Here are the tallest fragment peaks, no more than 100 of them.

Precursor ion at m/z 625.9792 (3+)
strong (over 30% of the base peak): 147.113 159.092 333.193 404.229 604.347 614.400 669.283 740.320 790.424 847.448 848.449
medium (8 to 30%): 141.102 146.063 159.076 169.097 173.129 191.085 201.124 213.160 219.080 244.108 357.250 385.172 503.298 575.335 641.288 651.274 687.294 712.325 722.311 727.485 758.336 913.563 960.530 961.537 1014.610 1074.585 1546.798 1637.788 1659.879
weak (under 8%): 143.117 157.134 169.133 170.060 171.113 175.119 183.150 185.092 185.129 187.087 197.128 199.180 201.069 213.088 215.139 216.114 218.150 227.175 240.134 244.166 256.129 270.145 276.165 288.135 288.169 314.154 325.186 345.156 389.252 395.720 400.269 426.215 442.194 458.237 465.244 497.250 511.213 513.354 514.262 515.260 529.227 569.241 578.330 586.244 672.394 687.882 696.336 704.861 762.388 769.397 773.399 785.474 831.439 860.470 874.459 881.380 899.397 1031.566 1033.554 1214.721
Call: SAPATDGSGTALGWTVAWK
Assignment confidence: 99%
PTMs: none; Molecular formula: C84H126N22O27; Monoisotopic mass: 1874.9163 Da; Explained intensity: 42%; Measured neutral mass: 1874.916 Da; Specificity: one end was not made by the enzyme
Fragment annotation: 147.11 is y1, 159.08 is b2, 159.09 is immonium W, 240.13 is int. APA, 256.13 is b3, 270.15 is int. PAT, 333.19 is y2, 345.16 is int. GWT, 385.17 is int. PATD, 395.72 is y6++, 404.23 is y3, 442.19 is int. PATDG, 458.24 is int. LGWT, 503.30 is y4, 529.23 is int. PATDGS, 604.35 is y5, 669.28 is b8-H2O, 687.29 is b8, 773.40 is y6-NH3, 790.42 is y6, 847.45 is y7, 960.53 is y8, 1031.57 is y9

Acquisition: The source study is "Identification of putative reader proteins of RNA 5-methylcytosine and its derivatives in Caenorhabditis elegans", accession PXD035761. This one is from Caenorhabditis elegans. Experimental condition: material: whole worm lysate, RNA bait pulldown; time: gravid adult; medium: NGM plates with E. coli HB101. The protein sample was treated with trypsin for digestion. The spectra were recorded on Q Exactive. Charge deconvolution was applied to those fragments whose charge was readable.